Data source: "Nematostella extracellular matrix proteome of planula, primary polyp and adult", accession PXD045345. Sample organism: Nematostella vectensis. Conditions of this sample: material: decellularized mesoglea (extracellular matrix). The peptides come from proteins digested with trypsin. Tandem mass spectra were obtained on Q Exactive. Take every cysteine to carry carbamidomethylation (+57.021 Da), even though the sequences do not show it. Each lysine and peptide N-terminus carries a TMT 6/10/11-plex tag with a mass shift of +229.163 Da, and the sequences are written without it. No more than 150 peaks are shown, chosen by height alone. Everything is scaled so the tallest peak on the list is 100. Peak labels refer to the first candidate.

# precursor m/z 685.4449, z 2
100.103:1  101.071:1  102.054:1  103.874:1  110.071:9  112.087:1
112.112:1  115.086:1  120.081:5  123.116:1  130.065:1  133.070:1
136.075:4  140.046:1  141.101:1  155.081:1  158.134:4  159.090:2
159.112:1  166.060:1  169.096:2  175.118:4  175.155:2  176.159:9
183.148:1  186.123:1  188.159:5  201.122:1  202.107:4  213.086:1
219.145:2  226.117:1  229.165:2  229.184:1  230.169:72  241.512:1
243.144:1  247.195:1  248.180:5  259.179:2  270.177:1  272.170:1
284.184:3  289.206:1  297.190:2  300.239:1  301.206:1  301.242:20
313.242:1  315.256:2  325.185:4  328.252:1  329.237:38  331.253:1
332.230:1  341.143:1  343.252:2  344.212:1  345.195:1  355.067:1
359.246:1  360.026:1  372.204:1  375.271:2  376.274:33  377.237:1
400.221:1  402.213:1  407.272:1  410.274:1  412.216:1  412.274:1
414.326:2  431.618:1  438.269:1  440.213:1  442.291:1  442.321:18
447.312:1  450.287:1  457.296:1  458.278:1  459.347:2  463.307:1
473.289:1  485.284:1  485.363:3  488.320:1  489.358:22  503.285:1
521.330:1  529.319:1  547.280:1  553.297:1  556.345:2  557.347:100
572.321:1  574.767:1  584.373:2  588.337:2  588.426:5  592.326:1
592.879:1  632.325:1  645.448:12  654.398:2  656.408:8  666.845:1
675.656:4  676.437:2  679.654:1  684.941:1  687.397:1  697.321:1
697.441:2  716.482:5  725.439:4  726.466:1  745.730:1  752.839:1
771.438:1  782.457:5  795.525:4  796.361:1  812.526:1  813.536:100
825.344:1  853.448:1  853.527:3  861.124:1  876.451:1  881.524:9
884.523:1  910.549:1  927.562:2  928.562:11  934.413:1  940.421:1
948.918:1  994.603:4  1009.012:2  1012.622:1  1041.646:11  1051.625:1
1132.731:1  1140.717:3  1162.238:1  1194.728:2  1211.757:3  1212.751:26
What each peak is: 376.274 y1, 489.358 y2, 588.426 y3, 645.448 y4, 716.482 y5, 813.536 y6, 407.272 y6++, 928.562 y7, 1041.646 y8, 521.330 y8++, 329.237 b1, 442.321 b2, 557.347 b3, 654.398 b4, 725.439 b5, 782.457 b6, 881.524 b7, 994.603 b8, 359.246 y1-NH3, 910.549 y7-H2O, 301.242 a1, 414.326 a2, 697.441 a5, 853.527 a7, 676.437 precursor-H2O++, 141.101 PA-CO internal, 169.096 PA internal, 213.086 DP internal, 226.117 PAG internal, 325.185 PAGV internal, 341.143 DPAG internal, 438.269 PAGVL internal, 230.169 tag ion
Candidate peptides:
#1 VLDPAGVLK (confidence 99%)
Molecular formula: C58[13C]8H114N12[15N]2O16 | Share of listed intensity explained: 71% | From protein: Complement component C3 (NvC3-1, B9X080) | Observed mass: 1368.875 Da | Cleavage: one end was not made by the enzyme | Order taken from the database: none